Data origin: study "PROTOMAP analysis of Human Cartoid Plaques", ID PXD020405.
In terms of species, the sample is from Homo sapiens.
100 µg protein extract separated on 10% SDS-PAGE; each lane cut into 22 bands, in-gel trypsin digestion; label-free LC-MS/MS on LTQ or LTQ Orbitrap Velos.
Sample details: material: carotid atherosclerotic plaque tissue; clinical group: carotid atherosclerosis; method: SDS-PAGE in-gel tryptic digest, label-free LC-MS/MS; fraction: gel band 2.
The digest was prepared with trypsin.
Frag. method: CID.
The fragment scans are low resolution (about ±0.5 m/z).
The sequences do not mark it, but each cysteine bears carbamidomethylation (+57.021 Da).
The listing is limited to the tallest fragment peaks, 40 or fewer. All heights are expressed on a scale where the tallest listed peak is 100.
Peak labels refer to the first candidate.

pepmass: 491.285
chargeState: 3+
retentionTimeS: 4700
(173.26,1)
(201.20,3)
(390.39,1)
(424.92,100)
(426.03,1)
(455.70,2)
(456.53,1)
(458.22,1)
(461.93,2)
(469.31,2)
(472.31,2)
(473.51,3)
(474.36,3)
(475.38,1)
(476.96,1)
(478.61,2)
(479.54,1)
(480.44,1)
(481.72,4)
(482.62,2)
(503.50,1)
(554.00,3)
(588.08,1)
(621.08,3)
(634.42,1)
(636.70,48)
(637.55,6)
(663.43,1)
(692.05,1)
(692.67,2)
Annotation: 201.20 is b2 | 424.92 is y7++ | 473.51 is y8++ | 636.70 is y11++
Best match: SLKVVPEGIRMN(+0.98)K (more likely than not, 65%)
Observed mass: 1470.833 Da